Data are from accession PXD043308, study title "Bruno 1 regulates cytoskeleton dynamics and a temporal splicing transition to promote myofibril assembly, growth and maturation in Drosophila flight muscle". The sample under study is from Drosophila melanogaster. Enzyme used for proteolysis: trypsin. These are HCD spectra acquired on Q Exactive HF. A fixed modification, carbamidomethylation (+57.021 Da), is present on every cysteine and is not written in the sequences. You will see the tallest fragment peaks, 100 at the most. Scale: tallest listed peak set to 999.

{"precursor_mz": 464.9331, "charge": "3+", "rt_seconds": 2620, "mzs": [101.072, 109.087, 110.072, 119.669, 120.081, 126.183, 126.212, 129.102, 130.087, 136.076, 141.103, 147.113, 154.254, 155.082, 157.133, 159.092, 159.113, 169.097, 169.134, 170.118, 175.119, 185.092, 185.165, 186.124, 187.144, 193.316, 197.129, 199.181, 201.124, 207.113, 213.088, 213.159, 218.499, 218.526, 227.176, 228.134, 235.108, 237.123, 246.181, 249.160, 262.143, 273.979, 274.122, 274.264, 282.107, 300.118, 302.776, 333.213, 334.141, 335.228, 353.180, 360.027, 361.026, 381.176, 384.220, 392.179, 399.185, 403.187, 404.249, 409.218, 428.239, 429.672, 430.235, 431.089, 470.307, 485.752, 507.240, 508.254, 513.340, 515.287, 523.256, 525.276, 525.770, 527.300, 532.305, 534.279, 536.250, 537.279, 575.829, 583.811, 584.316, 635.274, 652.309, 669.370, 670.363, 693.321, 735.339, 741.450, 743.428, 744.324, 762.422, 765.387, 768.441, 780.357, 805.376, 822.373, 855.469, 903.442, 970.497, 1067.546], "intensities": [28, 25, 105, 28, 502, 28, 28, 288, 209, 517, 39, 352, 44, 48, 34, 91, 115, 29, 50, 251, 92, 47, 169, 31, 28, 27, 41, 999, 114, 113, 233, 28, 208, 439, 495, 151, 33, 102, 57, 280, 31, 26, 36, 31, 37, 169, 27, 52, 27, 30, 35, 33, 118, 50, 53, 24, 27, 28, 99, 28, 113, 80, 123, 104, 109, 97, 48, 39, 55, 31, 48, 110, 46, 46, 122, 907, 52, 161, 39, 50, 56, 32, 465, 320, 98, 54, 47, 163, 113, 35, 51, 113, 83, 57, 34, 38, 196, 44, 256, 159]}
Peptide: IIVPDSVHQASVK
Chance of being right: 0.99
Calculated monoisotopic mass: 1391.7773 Da; Share of listed intensity explained: 45%; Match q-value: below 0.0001; Protein's organism: Drosophila melanogaster; Residues the ladder does not order: none
Labelled peaks: 101.072 -> imm(Q), 110.072 -> imm(H), 129.102 -> y1-H2O+, 130.087 -> y1-NH3+, 147.113 -> y1+, 199.181 -> a2+, 227.176 -> b2+, 246.181 -> y2+, 282.107 -> int. PDS-H2O, 300.118 -> int. PDS, 333.213 -> y3+, 399.185 -> int. VPDS, 404.249 -> y4+, 428.239 -> y8++, 485.752 -> y9++, 515.287 -> y5-NH3+, 525.276 -> y10-H2O++, 525.770 -> y10-NH3++, 532.305 -> y5+, 534.279 -> y10++, 536.250 -> int. PDSVH, 583.811 -> y11++, 584.316 -> y11++ isotope, 669.370 -> y6+, 768.441 -> y7+, 855.469 -> y8+, 970.497 -> y9+, 1067.546 -> y10+
Probably mixed in: YLDQFSR (2+), giving 175.119 -> y1+, 392.179 -> b3+, 409.218 -> y3+, 537.279 -> y4+, 652.309 -> y5+, 765.387 -> y6+